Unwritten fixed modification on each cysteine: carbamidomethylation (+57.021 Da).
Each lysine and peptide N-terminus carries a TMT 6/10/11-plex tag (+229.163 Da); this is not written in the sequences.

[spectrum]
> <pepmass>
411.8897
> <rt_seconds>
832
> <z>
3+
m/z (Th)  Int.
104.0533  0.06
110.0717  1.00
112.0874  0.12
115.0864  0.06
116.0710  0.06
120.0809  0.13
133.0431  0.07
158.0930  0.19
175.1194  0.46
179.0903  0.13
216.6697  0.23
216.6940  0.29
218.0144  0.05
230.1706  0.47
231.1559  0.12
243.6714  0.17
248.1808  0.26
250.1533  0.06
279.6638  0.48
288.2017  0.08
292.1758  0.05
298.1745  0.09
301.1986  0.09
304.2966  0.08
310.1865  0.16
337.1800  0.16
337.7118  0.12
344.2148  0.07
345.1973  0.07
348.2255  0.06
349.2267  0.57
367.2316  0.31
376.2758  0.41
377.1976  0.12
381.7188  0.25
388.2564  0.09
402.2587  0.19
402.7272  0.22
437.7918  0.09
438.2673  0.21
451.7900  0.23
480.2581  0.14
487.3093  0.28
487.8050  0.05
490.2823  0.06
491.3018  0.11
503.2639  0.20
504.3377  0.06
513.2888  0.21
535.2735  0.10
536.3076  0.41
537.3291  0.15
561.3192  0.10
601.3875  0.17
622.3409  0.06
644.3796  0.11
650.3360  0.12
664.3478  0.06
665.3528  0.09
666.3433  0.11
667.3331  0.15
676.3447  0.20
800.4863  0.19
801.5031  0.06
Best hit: RGN(deam)DAIMAR
How sure: 0.98
Modifications: deamidation on N3; Molecular formula: C47[13C]4H89N16[15N]O16S; Theoretical neutral mass: 1232.6498 Da; Precursor mass error: -2.1 ppm; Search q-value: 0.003; Source protein: Cytoplasmic aconitate hydratase (Aco1, Q63270); Position in protein: 713-721; Species: Rattus norvegicus; Precursor neutral mass: 1232.647 Da; Order not shown by the fragments: R1-N3, M7-A8
Annotated peaks: 104.05 is immonium M; 112.09 is immonium R-NH3; 158.09 is y1-NH3; 175.12 is y1; 230.17 is whole tag; 279.66 is b3++; 337.18 is b4++; 377.20 is y3; 490.28 is y4; 561.32 is y5; 676.34 is y6

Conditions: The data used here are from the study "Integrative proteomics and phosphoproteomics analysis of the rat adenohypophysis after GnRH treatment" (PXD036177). Sampled organism(s): Rattus norvegicus. The sample: material: adenohypophysis; multiplexed conditions: negative control and GnRH (gonadorelin) treated. The proteins had been digested by trypsin. The peptide ions were fragmented by HCD; the mass spectrometer was Q Exactive HF.